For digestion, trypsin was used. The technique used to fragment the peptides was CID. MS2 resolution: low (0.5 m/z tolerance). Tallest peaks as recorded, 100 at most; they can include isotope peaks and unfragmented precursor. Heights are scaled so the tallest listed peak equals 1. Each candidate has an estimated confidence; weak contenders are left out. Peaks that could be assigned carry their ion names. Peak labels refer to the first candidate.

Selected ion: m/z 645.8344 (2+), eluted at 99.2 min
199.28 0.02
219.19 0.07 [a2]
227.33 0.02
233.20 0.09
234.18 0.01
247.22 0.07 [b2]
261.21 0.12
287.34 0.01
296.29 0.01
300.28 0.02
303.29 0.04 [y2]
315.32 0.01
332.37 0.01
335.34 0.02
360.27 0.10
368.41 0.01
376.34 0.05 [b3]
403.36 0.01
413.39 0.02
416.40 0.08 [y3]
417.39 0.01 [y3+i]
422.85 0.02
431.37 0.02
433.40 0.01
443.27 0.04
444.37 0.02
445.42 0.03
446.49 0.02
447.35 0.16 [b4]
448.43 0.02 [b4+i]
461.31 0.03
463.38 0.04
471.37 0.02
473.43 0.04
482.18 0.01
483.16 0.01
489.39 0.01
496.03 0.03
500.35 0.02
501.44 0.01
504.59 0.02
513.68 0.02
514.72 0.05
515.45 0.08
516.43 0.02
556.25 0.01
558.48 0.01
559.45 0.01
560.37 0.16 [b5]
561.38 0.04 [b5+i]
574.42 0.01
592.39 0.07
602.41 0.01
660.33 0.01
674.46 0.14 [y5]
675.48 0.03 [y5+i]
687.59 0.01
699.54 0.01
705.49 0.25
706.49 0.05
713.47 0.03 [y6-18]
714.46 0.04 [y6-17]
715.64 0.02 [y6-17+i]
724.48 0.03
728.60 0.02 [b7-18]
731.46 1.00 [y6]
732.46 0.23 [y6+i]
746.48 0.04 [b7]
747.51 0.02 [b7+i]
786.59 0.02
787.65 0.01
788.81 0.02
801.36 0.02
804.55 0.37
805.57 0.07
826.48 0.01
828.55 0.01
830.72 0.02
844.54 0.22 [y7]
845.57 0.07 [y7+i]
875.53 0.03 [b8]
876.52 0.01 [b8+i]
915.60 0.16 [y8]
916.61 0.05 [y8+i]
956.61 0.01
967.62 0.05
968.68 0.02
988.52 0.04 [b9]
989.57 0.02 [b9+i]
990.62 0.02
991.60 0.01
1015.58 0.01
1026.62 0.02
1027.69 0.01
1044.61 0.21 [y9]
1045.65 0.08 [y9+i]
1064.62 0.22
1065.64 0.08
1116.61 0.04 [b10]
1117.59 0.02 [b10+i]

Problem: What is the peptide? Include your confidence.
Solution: FVEALGEELQR
Assignment confidence: 90%
Could also be: none in contention

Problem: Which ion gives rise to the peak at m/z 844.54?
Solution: The ion observed at m/z 844.54 is y7. It represents the last 7 residues (LGEELQR), charge 1+.

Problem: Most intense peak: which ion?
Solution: The signal at m/z 731.46 corresponds to y6, namely the last 6 residues (GEELQR), charge 1+.

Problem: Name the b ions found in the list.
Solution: b2, b3, b4, b5, b7, b8, b9 and b10.